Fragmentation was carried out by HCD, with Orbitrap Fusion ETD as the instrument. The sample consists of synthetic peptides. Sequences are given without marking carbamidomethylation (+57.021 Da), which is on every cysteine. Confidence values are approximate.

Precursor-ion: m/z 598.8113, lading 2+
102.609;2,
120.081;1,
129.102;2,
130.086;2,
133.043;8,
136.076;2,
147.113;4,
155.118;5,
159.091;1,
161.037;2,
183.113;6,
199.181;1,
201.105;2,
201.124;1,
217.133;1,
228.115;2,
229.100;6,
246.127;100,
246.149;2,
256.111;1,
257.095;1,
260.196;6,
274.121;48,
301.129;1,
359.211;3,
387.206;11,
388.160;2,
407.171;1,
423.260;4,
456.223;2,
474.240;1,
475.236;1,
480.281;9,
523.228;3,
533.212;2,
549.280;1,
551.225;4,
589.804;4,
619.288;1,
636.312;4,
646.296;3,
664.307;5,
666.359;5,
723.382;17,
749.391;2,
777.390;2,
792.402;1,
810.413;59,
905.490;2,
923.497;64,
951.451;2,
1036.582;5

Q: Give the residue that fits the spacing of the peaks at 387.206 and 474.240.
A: Subtraction gives 87.034, which matches the residue mass of serine (S) (87.032).

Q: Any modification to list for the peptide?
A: No.

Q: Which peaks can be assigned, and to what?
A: y(1) +K (147.113), y(2) +L (260.196), y(3) +Y (423.260), y(4) +G (480.281), y(5) +W (666.359), y(6) +G (723.382), y(7) +S (810.413), y(8) +I (923.497), y(9) +L (1036.582), b(2) +CL (274.121), b(3) +I (387.206), b(4) +S (474.240), y(1)-H2O (129.102), y(1)-NH3 (130.086), y(7)-H2O (792.402), y(8)-H2O (905.490), b(2)-H2O (256.111), b(4)-H2O (456.223), a(1) (133.043), a(2) (246.127), a(3) (359.211), precursor-H2O(2+) (589.804), int. IS-H2O (183.113), int. IS (201.124), int. GWG (301.129), int. SGWG (388.160), int. WGY (407.171), Imm-Y (136.076), Imm-W (159.091)

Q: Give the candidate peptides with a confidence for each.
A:
1. CLISGWGYLK [high]

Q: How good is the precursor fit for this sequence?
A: Calculated m/z 598.8103 implies an error of +1.7 ppm.

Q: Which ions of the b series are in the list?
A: b2, b3 and b4.

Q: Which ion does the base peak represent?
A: m/z 246.127, ion a(2), the first 2 residues (CL), charge 1+, minus CO.

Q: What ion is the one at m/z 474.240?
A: Peak m/z 474.240 -> b(4): the first 4 residues (CLIS), charge 1+.